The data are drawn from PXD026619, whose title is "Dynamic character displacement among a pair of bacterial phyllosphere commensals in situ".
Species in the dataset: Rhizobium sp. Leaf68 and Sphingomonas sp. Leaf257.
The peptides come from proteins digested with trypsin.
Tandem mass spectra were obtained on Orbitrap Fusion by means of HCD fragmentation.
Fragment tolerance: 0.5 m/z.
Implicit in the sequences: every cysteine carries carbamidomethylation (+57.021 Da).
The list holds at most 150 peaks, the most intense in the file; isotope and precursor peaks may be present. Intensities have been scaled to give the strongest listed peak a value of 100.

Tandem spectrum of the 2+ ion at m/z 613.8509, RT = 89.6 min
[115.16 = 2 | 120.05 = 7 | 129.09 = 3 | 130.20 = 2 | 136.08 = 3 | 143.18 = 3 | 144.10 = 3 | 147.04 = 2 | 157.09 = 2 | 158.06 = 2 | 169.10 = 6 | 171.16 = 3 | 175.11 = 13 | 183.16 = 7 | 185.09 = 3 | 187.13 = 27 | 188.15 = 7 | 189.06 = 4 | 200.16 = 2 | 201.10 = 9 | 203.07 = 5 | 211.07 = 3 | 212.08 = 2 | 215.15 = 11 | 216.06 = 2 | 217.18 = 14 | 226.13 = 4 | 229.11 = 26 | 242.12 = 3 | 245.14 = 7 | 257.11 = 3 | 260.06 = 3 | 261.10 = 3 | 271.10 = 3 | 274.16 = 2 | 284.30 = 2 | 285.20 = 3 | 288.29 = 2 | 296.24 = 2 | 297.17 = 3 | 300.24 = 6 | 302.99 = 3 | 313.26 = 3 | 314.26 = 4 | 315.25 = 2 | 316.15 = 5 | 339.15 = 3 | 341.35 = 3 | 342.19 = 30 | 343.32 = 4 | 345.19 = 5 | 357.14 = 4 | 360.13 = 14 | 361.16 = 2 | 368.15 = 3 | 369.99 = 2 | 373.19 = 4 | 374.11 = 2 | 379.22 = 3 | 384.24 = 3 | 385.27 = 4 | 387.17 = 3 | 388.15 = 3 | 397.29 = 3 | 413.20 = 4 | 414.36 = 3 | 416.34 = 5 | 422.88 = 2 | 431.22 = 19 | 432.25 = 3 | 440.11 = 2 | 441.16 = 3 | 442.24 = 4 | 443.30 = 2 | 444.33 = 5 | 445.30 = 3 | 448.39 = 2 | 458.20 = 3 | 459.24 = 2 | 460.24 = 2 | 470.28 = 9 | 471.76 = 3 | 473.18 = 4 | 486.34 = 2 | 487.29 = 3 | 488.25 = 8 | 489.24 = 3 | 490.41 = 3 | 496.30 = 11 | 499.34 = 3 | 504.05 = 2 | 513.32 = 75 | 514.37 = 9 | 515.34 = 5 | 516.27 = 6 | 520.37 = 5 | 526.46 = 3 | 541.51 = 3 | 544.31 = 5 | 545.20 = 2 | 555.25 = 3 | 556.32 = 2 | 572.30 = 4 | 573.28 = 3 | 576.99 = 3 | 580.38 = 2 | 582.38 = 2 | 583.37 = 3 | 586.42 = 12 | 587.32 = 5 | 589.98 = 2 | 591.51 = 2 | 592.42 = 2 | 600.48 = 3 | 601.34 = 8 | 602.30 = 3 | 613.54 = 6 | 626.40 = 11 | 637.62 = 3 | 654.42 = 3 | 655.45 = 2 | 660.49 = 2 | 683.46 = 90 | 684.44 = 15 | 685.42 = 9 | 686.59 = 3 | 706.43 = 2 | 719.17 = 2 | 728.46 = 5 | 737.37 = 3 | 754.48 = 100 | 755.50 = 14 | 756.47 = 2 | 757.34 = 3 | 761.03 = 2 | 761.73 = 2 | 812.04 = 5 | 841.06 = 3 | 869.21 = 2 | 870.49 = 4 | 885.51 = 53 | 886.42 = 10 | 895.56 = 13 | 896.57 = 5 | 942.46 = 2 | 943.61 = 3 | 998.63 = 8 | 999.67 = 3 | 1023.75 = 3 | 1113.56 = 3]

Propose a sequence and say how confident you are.
IDIMAGLPQIR
How sure: 0.99
Other candidates: -

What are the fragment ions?
175.11 y1 | 288.29 y2 | 416.34 y3 | 513.32 y4 | 626.40 y5 | 683.46 y6 | 754.48 y7 | 885.51 y8 | 998.63 y9 | 229.11 b2 | 342.19 b3 | 473.18 b4 | 544.31 b5 | 601.34 b6 | 157.09 y1-H2O | 158.06 y1-NH3 | 496.30 y4-NH3 | 211.07 b2-H2O | 201.10 a2 | 314.26 a3 | 514.37 y4 13C | 545.20 b5 13C | 602.30 b6 13C | 684.44 y6 13C | 755.50 y7 13C | 886.42 y8 13C | 999.67 y9 13C